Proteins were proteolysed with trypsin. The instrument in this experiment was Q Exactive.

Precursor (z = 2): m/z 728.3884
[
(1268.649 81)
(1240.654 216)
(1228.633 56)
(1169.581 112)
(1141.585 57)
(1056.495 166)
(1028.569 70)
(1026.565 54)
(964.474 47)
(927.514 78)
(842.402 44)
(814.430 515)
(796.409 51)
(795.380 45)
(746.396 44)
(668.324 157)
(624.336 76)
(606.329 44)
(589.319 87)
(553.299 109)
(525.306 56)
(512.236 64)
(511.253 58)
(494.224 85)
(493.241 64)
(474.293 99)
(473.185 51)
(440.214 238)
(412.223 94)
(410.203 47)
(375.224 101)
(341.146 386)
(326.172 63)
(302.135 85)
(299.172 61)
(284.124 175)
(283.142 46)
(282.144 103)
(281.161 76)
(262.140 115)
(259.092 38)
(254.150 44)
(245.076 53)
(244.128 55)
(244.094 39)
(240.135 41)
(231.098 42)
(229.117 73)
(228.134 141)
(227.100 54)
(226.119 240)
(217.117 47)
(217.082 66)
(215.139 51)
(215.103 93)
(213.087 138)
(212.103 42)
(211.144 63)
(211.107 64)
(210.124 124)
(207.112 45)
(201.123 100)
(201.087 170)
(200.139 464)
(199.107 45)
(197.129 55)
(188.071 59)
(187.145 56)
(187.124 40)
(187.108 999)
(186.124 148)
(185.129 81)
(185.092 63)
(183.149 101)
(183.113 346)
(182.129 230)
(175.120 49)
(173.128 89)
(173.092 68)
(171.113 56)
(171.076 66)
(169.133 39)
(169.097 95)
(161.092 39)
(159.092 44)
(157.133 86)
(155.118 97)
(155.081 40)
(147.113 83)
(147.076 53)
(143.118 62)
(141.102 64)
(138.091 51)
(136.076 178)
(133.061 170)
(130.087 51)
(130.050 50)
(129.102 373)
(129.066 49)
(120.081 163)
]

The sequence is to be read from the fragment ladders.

The precursor at m/z 728.3884 with charge 2+ has a neutral mass of 1454.762 Da.

From the C-terminus, the y series, with water plus one proton (19.018) as its origin:
y1 147.113: +128.095 = K
y2 262.140: +115.027 = D
y3 375.224: +113.084 = L/I
y4 474.293: +99.069 = V
y5 589.319: +115.026 = D
y7 814.430: +225.111 = a gap (could be P + Q, in either order)
y8 927.514: +113.084 = L/I
y9 1028.569: +101.055 = T
y11 1228.633: +200.064 = a gap (could be A + E, or C + P, in either order)
The gap from the last y ion to the whole peptide (MH+) is 227.14, which corresponds to a gap (could be A + R, or L/I + N, or Q + V, in either order)

The b ions, taken from the N-terminus, build up from a proton (1.007):
b2 228.134: +227.127 = a gap (could be A + R, or L/I + N, or Q + V, in either order)
b3 299.172: +71.038 = A

From b 299.172, y 1028.569 and the neutral mass: 129.04 = E

The steps fix [gap 227.127]AETL[gap 225.111]DVLDK, where a mass stands for residues that they leave open. I and L are not distinguished.

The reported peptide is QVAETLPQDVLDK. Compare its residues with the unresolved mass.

227.127: QV, 227.127 by calculation
225.111: PQ, 225.111 by calculation
Whole peptide: calculated 1454.762 Da, measured 1454.762.

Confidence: very strong
Peak assignments: y1-H2O 129.10, y1-NH3 130.09, y1 147.11, a2 200.14, b2-H2O 210.12, b2-NH3 211.11, b2 228.13, y2-H2O 244.13, y2 262.14, b3-H2O 281.16, b3-NH3 282.14, internal AET-H2O 284.12, b3 299.17, internal AET 302.14, internal PQD 341.15, y3 375.22, b4-H2O 410.20, internal PQDV 440.21, y4 474.29, b5-H2O 511.25, b5-NH3 512.24, internal PQDVL 553.30, y5 589.32, b6-H2O 624.34, internal PQDVLD 668.32, y7 814.43, y8 927.51, b9-H2O 964.47, y9 1028.57, y11 1228.63